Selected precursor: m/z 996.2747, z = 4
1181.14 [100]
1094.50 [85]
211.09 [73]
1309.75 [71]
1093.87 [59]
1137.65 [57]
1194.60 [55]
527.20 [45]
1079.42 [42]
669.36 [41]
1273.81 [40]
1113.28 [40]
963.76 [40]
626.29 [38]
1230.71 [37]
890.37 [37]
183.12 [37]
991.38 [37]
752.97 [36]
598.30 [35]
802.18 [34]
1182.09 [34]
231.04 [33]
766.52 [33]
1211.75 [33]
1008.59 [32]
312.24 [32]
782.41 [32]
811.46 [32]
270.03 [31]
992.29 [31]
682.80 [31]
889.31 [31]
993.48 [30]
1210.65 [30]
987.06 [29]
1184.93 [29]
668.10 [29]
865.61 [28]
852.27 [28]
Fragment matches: {"527.20": "y_5", "598.30": "y_6", "669.36": "y_7", "782.41": "y_8", "1194.60": "y_12", "1094.50": "y_21 2+", "1137.65": "y_22 2+", "1181.14": "y_23 2+", "1230.71": "y_24 2+", "1309.75": "y_26 2+", "626.29": "b_12 2+", "682.80": "b_13 2+", "811.46": "b_16 2+", "1184.93": "b_35 3+"}
Assignment: SSPPRPQPPPPLLGTVSSPSSSPTHLWPSEVIAAPPSAR
Certainty: strong
Mods: none; Error: -1.3 ppm; Backbone bonds with an ion: 12 of 38; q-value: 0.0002; From protein: Protein FAM117B (Fam117b, Q3U3E2); Location: 131-169; Precursor neutral mass: 3981.070 Da

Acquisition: Sampled organism(s): Mus musculus. Recorded for this sample: strain: Swiss; material: brain synaptic membrane fraction; time: postnatal day 15; extract: co-immunoprecipitation, on-bead tryptic digest. Protease for the digest: trypsin. Spectra were acquired by HCD fragmentation; the instrument was Orbitrap Fusion. Fragment masses are of low resolution, good to about 0.5 m/z.